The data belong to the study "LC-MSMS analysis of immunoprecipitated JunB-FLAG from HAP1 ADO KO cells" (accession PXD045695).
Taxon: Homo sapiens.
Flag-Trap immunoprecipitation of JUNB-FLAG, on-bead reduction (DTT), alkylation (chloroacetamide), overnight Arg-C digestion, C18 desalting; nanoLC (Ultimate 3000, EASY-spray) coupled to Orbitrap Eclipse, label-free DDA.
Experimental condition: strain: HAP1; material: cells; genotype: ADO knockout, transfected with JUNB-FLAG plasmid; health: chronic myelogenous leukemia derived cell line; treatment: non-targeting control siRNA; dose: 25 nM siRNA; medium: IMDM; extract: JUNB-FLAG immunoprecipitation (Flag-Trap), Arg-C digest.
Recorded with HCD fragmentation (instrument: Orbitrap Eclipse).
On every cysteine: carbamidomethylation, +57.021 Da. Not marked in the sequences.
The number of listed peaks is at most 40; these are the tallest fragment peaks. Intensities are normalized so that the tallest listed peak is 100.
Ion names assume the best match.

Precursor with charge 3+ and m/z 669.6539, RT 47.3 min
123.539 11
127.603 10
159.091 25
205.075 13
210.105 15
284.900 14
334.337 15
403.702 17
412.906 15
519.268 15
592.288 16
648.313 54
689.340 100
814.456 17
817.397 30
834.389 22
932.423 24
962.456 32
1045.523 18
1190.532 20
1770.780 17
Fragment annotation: 689.34: y6, 648.31: b6, 962.46: b8, 817.40: y7, 159.09: immonium W, 932.42: y8, 834.39: b7, 1045.52: y9, 592.29: y5, 519.27: b5
What it could be: {"GYRAAEWQLDQPSWSGR": "99%"}
Modifications: none
Formula: C89H127N27O27
Calculated mass: 2005.9395 Da
Error: +0.2 ppm
Bonds covered: 8 of 16
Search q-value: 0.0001
Protein match: Adaptin ear-binding coat-associated protein 2 (NECAP2, Q9NVZ3)
Organism: Homo sapiens
Precursor neutral mass: 2005.940 Da
Order not fixed by the main ion series: G1-A5, S13-R17